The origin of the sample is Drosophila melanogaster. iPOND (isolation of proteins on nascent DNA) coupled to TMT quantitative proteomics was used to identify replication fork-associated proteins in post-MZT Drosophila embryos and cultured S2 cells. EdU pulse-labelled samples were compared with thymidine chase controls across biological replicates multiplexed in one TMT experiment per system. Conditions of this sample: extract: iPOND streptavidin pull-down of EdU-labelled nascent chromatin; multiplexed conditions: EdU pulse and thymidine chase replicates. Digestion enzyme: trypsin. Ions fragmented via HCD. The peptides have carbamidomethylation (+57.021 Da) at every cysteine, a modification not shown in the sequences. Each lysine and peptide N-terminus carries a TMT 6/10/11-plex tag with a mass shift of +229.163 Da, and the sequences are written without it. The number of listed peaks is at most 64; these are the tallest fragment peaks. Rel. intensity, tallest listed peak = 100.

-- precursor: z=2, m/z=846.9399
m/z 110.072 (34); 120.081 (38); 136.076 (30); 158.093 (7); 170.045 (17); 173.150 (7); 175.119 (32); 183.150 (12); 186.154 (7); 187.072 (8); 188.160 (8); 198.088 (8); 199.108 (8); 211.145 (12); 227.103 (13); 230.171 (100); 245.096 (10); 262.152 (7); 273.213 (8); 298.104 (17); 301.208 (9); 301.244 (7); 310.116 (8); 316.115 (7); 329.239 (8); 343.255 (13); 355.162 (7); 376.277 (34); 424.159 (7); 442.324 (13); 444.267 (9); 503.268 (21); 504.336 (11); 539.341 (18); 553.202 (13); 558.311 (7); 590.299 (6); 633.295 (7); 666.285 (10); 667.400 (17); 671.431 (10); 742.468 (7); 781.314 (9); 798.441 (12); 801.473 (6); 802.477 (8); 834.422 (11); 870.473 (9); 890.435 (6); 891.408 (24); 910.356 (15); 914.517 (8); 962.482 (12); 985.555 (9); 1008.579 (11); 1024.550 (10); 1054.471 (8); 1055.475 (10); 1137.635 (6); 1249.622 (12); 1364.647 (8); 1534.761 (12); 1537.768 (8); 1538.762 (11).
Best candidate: VDNFEQLNSLER
Assignment confidence: 0.90
Modified residues: only the fixed ones
Chemical formula: C70[13C]4H118N19[15N]O25
Precursor error: -1.7 ppm
Explained intensity: 29%
Bond coverage: 6 of 11
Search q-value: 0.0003
Protein: peptidyl-tRNA hydrolase (Dmel\CG17327, Q9VG06)
Protein positions: 80-91
Protein's organism: Drosophila melanogaster
Observed mass: 1691.865 Da
Order taken from the database: F4-E5, L7-E11
Marked peaks:
230.17	tag ion
120.08	Imm-F
175.12	y1
1249.62	y10
962.48	b6
834.42	b5
444.27	b2
1364.65	y11
329.24	b1
558.31	b3
301.24	a1
158.09	y1-NH3